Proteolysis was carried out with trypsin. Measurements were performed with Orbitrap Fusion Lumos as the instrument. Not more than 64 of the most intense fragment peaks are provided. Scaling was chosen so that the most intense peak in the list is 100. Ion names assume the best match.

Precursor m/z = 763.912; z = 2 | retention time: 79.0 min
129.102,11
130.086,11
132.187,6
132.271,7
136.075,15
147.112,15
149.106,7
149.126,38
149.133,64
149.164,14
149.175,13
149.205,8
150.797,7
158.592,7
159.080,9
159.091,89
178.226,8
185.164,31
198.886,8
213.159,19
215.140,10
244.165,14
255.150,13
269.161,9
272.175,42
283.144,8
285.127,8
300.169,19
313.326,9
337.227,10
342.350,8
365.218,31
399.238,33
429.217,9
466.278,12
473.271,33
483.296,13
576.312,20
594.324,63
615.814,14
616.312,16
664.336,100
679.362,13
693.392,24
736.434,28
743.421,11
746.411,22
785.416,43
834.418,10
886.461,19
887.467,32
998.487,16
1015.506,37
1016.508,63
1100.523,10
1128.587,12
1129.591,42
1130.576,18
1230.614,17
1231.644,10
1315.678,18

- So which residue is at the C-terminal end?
  Lysine, symbol K.

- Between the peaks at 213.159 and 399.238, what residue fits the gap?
  The gap equals 186.079 and corresponds to tryptophan (W), which has a residue mass of 186.079.

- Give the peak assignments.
  y1 +K = 147.112, y4 +PTQ = 473.271, y7 +PTN = 785.416, y8 +T = 886.461, y9 +E = 1015.506, y10 +I = 1128.587, b2 +LV = 213.159, b3 +W = 399.238, y1-H2O = 129.102, y1-NH3 = 130.086, y9-NH3 = 998.487, a2 = 185.164, imm(W) = 159.091

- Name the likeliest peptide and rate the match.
  LVWIETPTNPTQK (firm, 99%)

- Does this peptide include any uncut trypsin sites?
  Missed cleavages: none.